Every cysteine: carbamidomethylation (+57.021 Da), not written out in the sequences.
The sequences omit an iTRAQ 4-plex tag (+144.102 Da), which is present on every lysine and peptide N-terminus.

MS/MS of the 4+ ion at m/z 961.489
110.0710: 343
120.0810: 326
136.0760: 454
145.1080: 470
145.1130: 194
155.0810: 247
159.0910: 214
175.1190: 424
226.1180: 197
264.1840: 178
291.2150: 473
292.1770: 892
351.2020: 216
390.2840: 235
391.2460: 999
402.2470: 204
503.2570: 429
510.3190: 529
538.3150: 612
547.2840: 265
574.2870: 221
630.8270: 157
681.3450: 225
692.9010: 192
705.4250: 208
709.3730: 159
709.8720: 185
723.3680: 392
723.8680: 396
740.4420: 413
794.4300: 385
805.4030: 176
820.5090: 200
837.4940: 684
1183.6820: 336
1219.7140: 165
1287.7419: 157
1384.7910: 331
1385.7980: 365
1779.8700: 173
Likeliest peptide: GFFNALHSELGQYPGITFCNVYPGPVQSDIVK (fairly high, 90%)
Formula: C172[13C]6H264N42[15N]2O49S
Monoisotopic mass: 3841.9382 Da
Intensity explained: 36%
Cleavages seen: 9 of 31
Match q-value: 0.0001
From protein: Dehydrogenase/reductase SDR family member 7 (Dhrs7, Q9CXR1)
Protein's organism: Mus musculus
Order not fixed by the main ion series: G1-A5, H7-E9, G11-Q12, Y13-Y22, P23-Q27, S28-I30
Labelled peaks:
110.0710,Imm-H
120.0810,Imm-F
136.0760,Imm-Y
145.1080,cleaved tag
291.2150,y_1
351.2020,internal-PGPV
390.2840,y_2
574.2870,b_9²⁺
630.8270,b_10²⁺
681.3450,b_5
705.4250,y_5
723.3680,b_12²⁺
723.8680,b_12²⁺ 13C
794.4300,b_6
1183.6820,y_10

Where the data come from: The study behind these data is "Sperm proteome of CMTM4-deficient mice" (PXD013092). The sample analysed here came from Mus musculus. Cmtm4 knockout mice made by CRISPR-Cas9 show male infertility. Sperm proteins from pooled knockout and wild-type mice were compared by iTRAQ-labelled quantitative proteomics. The sample: material: sperm; itraq mix: Cmtm4 knockout and wild type. The protease used was trypsin. The experiment used Q Exactive as its mass spectrometer.